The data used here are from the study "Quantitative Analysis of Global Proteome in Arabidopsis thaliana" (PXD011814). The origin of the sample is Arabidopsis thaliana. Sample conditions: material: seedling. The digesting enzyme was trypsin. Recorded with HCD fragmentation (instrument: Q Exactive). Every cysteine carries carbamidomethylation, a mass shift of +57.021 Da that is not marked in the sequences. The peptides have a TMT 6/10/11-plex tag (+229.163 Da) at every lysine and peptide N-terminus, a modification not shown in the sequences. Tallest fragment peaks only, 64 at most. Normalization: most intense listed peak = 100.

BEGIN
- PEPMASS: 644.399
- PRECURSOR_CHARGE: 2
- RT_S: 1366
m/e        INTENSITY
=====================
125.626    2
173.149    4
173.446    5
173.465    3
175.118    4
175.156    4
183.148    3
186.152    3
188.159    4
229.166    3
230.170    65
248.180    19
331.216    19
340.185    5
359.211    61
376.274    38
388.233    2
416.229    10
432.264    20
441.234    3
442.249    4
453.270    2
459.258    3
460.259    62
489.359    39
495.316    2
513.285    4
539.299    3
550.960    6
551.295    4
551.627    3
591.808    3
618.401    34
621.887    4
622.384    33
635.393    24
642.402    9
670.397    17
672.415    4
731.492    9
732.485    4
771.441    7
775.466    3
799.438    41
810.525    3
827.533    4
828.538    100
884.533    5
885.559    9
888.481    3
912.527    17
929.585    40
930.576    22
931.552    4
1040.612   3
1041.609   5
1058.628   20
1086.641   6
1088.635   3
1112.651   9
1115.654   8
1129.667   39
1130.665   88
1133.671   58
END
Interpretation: ETPIELK
Conf.: 99%
Close rivals: none close
Formula: C53[13C]8H104N10[15N]2O17 | Share of listed intensity explained: 60% | Backbone bonds with an ion: 6 of 6 | Measured neutral mass: 1286.783 Da | Order taken from the database: none
Peak identities:
  828.54 y5
  230.17 cleaved tag
  460.26 b2
  359.21 b1
  799.44 b5
  929.59 y6
  489.36 y2
  376.27 y1
  618.40 y3
  635.39 precursor-H2O²⁺
  432.26 a2
  331.22 a1
  912.53 b6
  670.40 b4
  731.49 y4
  642.40 a4
  771.44 a5
  340.19 PIE internal
  884.53 a6
  442.25 b2-H2O
  441.23 TPIE internal
  539.30 b3-H2O
  810.53 y5-H2O
  453.27 PIEL internal